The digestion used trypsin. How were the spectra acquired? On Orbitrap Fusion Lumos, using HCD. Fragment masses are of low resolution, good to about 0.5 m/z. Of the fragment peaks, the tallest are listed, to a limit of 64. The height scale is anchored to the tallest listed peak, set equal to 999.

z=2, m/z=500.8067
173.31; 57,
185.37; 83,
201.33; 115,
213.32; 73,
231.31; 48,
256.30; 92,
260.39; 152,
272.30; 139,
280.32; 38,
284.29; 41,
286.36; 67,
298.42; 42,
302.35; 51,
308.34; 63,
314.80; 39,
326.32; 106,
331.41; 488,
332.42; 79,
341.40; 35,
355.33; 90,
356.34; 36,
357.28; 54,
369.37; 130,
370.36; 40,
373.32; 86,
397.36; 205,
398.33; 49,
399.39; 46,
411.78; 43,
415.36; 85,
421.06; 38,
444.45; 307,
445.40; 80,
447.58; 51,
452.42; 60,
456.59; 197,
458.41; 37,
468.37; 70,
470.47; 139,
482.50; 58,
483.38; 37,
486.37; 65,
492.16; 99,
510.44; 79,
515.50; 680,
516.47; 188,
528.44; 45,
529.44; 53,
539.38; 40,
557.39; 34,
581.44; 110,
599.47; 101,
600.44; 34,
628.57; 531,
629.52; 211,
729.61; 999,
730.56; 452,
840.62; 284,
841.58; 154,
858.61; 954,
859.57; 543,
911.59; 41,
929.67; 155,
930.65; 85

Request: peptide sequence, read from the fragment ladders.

With a charge of 2+, the precursor at m/z 500.8067 amounts to 999.599 Da as a neutral molecule.

In the y series, reading runs from the C-terminus and begins at water plus a proton (19.018):
y2 260.39: +241.37 = possibly K/Q + L/I (order not shown)
y3 331.41: +71.02 = A
y4 444.45: +113.04 = L/I
y5 515.50: +71.05 = A
y6 628.57: +113.07 = L/I
y7 729.61: +101.04 = T
y8 858.61: +129.00 = E
y9 929.67: +71.06 = A
MH+ exceeds the last y ion by 70.94, corresponding to A

b series, reading in from the N-terminus, initial value a proton (1.007):
b(n) 272.30: +271.29 = possibly D + R (order not shown)
b(n) 373.32: +101.02 = T
b(n) 486.37: +113.05 = L/I
b(n) 557.39: +71.02 = A

From these steps alone: AAETLALA<gap 241.37>. L = Leu or Ile.

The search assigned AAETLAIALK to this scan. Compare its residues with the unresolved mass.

The gap of 241.37 is LK, calculated 241.179.
Total: 999.596 Da calculated, 999.599 Da from the precursor.

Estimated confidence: 99%
Matched peaks:
| m/z | ion |
|---|---|
| 729.61 | y_7 |
| 858.61 | y_8 |
| 515.50 | y_5 |
| 859.57 | y_8 isotope |
| 628.57 | y_6 |
| 331.41 | y_3 |
| 730.56 | y_7 isotope |
| 444.45 | y_4 |
| 840.62 | y_8-H2O |
| 629.52 | y_6 isotope |
| 456.59 | y_9-H2O(2+) |
| 516.47 | y_5 isotope |
| 929.67 | y_9 |
| 260.39 | y_2 |
| 272.30 | b_3 |
| 492.16 | prec-H2O(2+) |
| 355.33 | b_4-H2O |
| 373.32 | b_4 |
| 930.65 | y_9 isotope |
| 445.40 | y_4 isotope |
| 468.37 | b_5-H2O |
| 486.37 | b_5 |
| 529.44 | a_6 |
| 911.59 | y_9-H2O |
| 539.38 | b_6-H2O |
| 314.80 | y_6(2+) |
| 458.41 | a_5 |
| 557.39 | b_6 |